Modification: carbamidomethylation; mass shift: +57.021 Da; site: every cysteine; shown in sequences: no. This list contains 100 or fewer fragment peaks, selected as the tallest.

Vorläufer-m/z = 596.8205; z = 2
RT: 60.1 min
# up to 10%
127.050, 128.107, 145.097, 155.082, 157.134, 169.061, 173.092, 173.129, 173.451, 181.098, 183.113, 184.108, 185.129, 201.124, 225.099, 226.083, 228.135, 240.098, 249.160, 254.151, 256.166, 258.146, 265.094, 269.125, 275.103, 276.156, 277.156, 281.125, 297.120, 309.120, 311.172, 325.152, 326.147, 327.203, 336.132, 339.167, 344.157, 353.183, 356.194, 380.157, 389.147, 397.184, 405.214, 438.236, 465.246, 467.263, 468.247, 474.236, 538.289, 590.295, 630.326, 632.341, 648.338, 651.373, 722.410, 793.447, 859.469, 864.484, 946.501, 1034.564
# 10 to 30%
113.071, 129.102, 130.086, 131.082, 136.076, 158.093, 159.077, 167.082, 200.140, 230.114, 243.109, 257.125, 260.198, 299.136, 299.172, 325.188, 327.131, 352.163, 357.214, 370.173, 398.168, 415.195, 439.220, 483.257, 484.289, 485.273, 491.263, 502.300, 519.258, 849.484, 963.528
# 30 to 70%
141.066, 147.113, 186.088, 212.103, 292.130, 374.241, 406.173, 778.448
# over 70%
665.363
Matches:
* GTANAIYQNIK (99%)
Modified residues: none
Chemical formula: C52H85N15O17
Monoisotopic mass: 1191.6248 Da
Error: +1.4 ppm
Matched intensity: 70%
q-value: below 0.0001
Protein match: Glucose-1-phosphate adenylyltransferase (glgC, Q8RF63)
Residues: 105-115
Organism: Fusobacterium nucleatum
Order taken from the database: G1-T2
Marked peaks: 147.11 = y1, 260.20 = y2, 374.24 = y3, 502.30 = y4, 665.36 = y5, 778.45 = y6, 849.48 = y7, 963.53 = y8, 1034.56 = y9, 159.08 = b2, 230.11 = b3, 344.16 = b4, 415.20 = b5, 129.10 = y1-H2O, 130.09 = y1-NH3, 357.21 = y3-NH3, 484.29 = y4-H2O, 485.27 = y4-NH3, 648.34 = y5-NH3, 946.50 = y8-NH3, 141.07 = b2-H2O, 212.10 = b3-H2O, 326.15 = b4-H2O, 327.13 = b4-NH3, 397.18 = b5-H2O, 398.17 = b5-NH3, 131.08 = a2, 145.10 = internal TA-CO, 155.08 = internal TA-H2O, 157.13 = internal AI-CO, 158.09 = internal AN-CO, 173.09 = internal TA, 185.13 = internal AI, 186.09 = internal AN, 200.14 = internal NI-CO, 228.14 = internal NI, 243.11 = internal QN, 249.16 = internal IY-CO, 257.13 = internal ANA, 277.16 = internal IY, 292.13 = internal YQ, 299.17 = internal NAI, 356.19 = internal QNI, 405.21 = internal IYQ, 406.17 = internal YQN, 519.26 = internal IYQN, 136.08 = imm. Y
Probably co-isolated: VTQAAALVYEK, charge 2, m/z 596.83; its peaks: 201.12 = b2, 276.16 = y2, 439.22 = y3, 538.29 = y4, 651.37 = y5, 722.41 = y6, 793.45 = y7, 864.48 = y8

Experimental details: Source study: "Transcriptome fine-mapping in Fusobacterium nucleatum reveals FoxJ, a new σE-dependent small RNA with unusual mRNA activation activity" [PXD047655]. The sample was taken from Fusobacterium nucleatum subsp. nucleatum ATCC 23726. Sample details: strain: ATCC 23726; material: cells; genome: NZ_CP028109.1. Peptides were generated by digestion with trypsin. Instrument used: Orbitrap Fusion. Fragmentation used: HCD.